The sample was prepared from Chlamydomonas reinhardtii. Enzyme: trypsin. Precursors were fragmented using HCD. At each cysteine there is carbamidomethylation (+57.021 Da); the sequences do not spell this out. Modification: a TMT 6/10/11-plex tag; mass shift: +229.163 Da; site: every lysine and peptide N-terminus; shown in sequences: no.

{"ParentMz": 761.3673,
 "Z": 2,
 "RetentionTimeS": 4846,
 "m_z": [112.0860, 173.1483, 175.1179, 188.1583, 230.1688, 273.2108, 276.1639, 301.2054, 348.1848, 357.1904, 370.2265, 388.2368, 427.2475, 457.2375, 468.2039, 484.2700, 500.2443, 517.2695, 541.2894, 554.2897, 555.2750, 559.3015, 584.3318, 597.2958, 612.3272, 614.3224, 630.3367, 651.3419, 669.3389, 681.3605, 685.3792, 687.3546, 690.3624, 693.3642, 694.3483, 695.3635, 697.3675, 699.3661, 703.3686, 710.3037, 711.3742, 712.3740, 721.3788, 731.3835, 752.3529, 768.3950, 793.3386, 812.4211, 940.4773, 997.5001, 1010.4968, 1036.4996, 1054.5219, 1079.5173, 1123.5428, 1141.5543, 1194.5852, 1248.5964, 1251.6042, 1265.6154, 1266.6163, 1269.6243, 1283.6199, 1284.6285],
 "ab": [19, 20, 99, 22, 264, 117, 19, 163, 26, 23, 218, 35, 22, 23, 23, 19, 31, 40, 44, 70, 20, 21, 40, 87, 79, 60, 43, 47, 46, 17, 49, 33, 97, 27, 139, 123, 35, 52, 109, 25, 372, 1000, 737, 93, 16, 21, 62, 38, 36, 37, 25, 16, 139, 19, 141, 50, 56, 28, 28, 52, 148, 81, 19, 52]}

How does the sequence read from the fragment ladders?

Precursor record: m/z 761.3673 | charge 2+ | neutral mass 1520.720 Da.

From the C-terminus, the y series, with water plus one proton (19.018) as its origin:
y1 175.1179: +156.1001 = R
y2 276.1639: +101.0460 = T
y ion 517.2695: +241.1056 = residues not identified by this step
y ion 614.3224: +97.0529 = P
y ion 711.3742: +97.0518 = P
y ion 812.4211: +101.0469 = T
y ion 940.4773: +128.0562 = a gap that may be Q, or A + G (this step gives no order)
y ion 997.5001: +57.0228 = G
y ion 1054.5219: +57.0218 = G
Last y ion to MH+: 467.21 = residues not identified by this step

b series, read from the N-terminus, beginning at a proton (1.007):
b1 301.2054: +300.1981 = A with the terminal +229.16
b2 468.2039: +166.9985 = S(+79.97)
b ion 710.3037: +242.0998 = a gap that may be N + Q (this step gives no order)

Combined: AS(ph)GG[gap 128.0562]TPP[gap 241.1056]TR. These steps give only the mass of each gap.

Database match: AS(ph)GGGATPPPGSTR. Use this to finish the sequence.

128.0562 = GA (calculated 128.059)
241.1056 = PGS (calculated 241.106)
The whole peptide comes to 1520.719 Da, against 1520.720 measured.

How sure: 0.99
Fragment assignments:
175.1179,y1
276.1639,y2
517.2695,y5
614.3224,y6
711.3742,y7
812.4211,y8
940.4773,y10
997.5001,y11
1054.5219,y12
301.2054,b1
468.2039,b2
710.3037,b6
500.2443,y5-17
597.2958,y6-17
693.3642,y7-18
694.3483,y7-17
1123.5428,y13-98
370.2265,b2-98
427.2475,b3-98
484.2700,b4-98
541.2894,b5-98
612.3272,b6-98
793.3386,b7-18
273.2108,a1
712.3740,parent-98^2
752.3529,parent-18^2
112.0860,R-17 immonium
230.1688,whole tag